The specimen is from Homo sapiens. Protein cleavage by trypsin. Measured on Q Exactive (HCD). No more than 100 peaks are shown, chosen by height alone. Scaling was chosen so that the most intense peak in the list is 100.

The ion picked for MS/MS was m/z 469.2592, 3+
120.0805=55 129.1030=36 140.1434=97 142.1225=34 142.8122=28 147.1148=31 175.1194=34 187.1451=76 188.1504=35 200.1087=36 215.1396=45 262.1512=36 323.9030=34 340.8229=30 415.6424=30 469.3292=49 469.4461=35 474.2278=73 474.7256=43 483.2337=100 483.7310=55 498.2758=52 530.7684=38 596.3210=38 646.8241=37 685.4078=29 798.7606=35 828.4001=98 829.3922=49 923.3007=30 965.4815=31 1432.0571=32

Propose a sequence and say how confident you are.
LTILHTNDVHSR (0.99)

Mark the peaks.
y_1+ = 175.1194, y_2+ = 262.1512, y_3++ = 200.1087, y_4+ = 498.2758, y_7+ = 828.4001, y_8++ = 483.2337, y_10++ = 596.3210, b_2+ = 215.1396, y_8-H2O++ = 474.2278, y_9-H2O++ = 530.7684, a_2+ = 187.1451, y_8-H2O++ isotope = 474.7256, y_8++ isotope = 483.7310

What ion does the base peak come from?
The m/z 483.2337 peak is y_8++, meaning the last 8 residues (HTNDVHSR), charge 2+.